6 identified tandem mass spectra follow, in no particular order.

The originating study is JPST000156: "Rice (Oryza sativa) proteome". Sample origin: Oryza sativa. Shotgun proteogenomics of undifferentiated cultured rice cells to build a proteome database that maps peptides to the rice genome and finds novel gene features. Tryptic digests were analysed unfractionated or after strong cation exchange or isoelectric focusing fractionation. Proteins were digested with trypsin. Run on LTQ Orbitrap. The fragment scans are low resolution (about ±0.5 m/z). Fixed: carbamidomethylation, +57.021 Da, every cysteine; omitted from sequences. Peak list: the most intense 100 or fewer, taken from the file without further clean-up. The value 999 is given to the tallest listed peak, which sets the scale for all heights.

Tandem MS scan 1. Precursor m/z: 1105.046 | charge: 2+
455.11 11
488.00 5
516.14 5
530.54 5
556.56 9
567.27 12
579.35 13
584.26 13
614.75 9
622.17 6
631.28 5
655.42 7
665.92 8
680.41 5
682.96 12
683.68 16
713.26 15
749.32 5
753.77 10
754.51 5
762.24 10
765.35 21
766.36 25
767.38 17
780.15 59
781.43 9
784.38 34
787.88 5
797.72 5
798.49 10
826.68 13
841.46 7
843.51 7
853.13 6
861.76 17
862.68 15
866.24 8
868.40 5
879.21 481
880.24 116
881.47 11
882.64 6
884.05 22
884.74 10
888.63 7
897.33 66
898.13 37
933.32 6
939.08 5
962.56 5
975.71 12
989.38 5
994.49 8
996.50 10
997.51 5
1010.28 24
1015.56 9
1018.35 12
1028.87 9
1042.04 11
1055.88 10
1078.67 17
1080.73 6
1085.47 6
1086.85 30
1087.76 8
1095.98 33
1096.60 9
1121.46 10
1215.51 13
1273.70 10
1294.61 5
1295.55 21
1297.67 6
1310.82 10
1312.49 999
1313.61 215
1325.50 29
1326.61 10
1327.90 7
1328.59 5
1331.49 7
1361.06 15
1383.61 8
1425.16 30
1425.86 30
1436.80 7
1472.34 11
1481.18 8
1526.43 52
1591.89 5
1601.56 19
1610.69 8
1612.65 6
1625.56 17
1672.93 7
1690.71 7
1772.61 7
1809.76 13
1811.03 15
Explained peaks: 1312.49 y12, 1526.43 y14, 784.38 b8, 897.33 b9, 1295.55 y12-NH3, 766.36 b8-H2O, 879.21 b9-H2O, 1095.98 p-H2O^2+, 898.13 b9 13C, 1313.61 y12 13C
Sequences that fit:
#1 NGEVALVTIPPEYAFGSTESK (fairly confident)

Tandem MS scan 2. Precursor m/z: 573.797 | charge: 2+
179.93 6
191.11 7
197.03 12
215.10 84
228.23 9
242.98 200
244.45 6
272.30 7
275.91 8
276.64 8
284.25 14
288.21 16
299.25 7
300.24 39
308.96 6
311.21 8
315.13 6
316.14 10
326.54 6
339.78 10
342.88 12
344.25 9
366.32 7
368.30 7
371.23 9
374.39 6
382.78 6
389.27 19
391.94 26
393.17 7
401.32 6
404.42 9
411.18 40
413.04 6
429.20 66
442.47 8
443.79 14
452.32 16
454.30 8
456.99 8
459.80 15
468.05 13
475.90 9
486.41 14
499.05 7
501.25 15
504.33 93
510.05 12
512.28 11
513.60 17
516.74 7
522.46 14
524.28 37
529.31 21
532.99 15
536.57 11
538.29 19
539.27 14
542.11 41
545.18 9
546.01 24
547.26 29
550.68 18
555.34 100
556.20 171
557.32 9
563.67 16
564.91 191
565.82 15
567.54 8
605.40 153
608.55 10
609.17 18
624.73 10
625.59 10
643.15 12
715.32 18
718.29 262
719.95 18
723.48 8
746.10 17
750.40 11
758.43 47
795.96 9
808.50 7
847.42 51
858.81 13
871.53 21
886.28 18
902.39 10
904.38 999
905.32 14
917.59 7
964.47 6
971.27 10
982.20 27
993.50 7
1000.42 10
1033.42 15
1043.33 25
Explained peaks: 504.33 y4, 605.40 y5, 718.29 y6, 847.42 y7, 904.38 y8, 242.98 b2, 300.24 b3, 429.20 b4, 542.11 b5, 758.43 b7, 871.53 b8, 411.18 b4-H2O, 524.28 b5-H2O, 215.10 a2, 564.91 p-H2O^2+, 905.32 y8 13C
Sequences that fit:
#1 LEGELTDLEK (confident)

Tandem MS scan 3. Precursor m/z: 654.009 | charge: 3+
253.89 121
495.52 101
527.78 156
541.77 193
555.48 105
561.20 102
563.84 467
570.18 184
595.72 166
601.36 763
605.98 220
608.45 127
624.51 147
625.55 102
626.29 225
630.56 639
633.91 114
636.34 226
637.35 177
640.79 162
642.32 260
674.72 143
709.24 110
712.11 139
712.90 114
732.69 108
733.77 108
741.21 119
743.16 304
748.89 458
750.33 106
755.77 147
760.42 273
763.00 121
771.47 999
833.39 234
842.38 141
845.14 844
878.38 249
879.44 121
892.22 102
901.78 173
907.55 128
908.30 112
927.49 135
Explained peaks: 750.33 y6, 878.38 y8, 674.72 y13^2+, 743.16 y14^2+, 771.47 y15^2+, 845.14 y16^2+, 563.84 y16^3+, 901.78 y17^2+, 601.36 y17^3+, 541.77 b11^2+, 570.18 b12^2+, 605.98 b13^2+, 907.55 b18^2+, 760.42 b16-H2O^2+, 630.56 y18^3+ or y12^2+, 879.44 y8 13C
Sequences that fit:
#1 ASIFGHSMGGHGALTIYLK (confident)

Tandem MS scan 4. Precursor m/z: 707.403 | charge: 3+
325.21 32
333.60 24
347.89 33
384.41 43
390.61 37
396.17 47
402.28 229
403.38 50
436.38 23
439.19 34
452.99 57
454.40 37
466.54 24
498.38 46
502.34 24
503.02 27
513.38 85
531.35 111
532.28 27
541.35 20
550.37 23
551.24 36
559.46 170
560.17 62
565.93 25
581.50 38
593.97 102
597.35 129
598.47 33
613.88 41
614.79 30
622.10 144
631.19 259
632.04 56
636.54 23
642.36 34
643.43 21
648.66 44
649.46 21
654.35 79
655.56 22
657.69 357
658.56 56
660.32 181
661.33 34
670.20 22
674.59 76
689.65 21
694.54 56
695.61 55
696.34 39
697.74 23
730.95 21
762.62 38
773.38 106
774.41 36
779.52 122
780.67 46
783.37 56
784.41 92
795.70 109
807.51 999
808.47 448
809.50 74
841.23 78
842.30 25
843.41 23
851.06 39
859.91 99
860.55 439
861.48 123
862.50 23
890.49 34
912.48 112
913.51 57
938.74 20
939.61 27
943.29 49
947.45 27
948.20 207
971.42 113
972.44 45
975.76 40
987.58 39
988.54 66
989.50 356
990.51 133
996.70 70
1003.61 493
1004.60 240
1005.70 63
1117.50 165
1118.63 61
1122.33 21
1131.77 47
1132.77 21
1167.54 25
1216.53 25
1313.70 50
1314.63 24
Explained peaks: 402.28 y4, 531.35 y5, 660.32 y6, 773.38 y7, 989.50 y9, 1117.50 y10, 559.46 y10^2+, 1313.70 y12, 657.69 y12^2+, 593.97 y16^3+, 498.38 b4, 597.35 b5, 807.51 b7, 1003.61 b9, 502.34 b9^2+, 1131.77 b10, 631.19 b11^2+, 730.95 b13^2+, 795.70 b14^2+, 859.91 b15^2+, 987.58 b18^2+, 642.36 y6-H2O, 622.10 b11-H2O^2+, 779.52 a7, 403.38 y4 13C, 532.28 y5 13C, 598.47 b5 13C, 661.33 y6 13C, 774.41 y7 13C, 808.47 b7 13C, 990.51 y9 13C, 1004.60 b9 13C, 1118.63 y10 13C, 1132.77 b10 13C, 1314.63 y12 13C
Sequences that fit:
#1 LLDRVPIPVKESLEEPSAK (confident)

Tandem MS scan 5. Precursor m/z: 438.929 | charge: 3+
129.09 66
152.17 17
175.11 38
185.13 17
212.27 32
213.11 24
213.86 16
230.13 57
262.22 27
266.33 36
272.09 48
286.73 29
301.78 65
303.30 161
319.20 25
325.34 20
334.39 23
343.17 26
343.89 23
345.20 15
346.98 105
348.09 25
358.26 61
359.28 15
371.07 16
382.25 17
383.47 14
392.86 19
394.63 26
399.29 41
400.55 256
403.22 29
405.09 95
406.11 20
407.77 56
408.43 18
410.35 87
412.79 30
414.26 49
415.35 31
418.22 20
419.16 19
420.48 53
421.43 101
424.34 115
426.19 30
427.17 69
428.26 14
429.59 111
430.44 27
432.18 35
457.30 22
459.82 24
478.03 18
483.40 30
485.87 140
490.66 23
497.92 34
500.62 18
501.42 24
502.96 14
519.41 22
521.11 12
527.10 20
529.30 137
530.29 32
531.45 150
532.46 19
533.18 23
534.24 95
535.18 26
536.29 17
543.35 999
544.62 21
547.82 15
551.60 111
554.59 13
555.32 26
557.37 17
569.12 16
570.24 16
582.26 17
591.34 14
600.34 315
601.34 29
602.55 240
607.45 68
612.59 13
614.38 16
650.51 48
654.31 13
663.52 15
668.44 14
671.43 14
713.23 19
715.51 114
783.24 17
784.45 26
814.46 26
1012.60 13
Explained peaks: 175.11 y1, 303.30 y2, 432.18 y3, 531.45 y4, 602.55 y5, 715.51 y6, 358.26 y6^2+, 814.46 y7, 485.87 y9^2+, 543.35 y10^2+, 607.45 y11^2+, 230.13 b2, 501.42 b5, 600.34 b6, 784.45 b8, 414.26 y3-H2O, 212.27 b2-H2O, 483.40 b5-H2O, 532.46 y4 13C, 601.34 b6 13C
Sequences that fit:
#1 TKDGVVLAVEKR (confident)

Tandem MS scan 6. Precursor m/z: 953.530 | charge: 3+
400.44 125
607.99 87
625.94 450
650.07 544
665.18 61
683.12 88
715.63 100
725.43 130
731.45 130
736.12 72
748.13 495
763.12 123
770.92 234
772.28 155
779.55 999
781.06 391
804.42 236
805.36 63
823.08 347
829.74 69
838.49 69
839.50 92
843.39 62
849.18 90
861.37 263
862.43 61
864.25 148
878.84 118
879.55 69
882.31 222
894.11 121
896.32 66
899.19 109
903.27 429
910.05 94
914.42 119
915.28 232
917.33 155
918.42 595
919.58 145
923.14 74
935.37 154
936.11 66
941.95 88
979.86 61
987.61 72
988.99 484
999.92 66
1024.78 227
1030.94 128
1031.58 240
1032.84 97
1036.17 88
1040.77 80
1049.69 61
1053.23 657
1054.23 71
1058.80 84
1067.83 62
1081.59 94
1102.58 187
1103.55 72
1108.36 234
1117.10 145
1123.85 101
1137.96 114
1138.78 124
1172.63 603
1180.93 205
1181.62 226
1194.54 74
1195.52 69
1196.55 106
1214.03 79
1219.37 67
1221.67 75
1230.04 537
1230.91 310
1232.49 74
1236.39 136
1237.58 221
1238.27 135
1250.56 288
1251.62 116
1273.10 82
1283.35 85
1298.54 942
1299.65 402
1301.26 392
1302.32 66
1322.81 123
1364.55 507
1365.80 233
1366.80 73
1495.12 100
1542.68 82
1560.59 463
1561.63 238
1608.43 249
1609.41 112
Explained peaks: 625.94 y5, 1250.56 y11, 779.55 y14^2+, 823.08 y15^2+, 903.27 y16^2+, 988.99 y18^2+, 1053.23 y20^2+, 1180.93 y22^2+, 1237.58 y23^2+, 1273.10 y24^2+, 1322.81 y25^2+, 882.31 b9, 1301.26 b13, 748.13 b15^2+, 1608.43 b16, 1232.49 y11-H2O, 979.86 y18-H2O^2+, 736.12 b7-H2O, 864.25 b9-H2O, 936.11 b10-NH3, 1036.17 b11-H2O, 1283.35 b13-H2O, 607.99 y5-H2O or b6-H2O, 1117.10 y21^2+ or b22^2+, 1251.62 y11 13C, 1302.32 b13 13C, 1609.41 b16 13C
Sequences that fit:
#1 LTVALQQGAATCSPPLPLTTIVVQDHK (confident)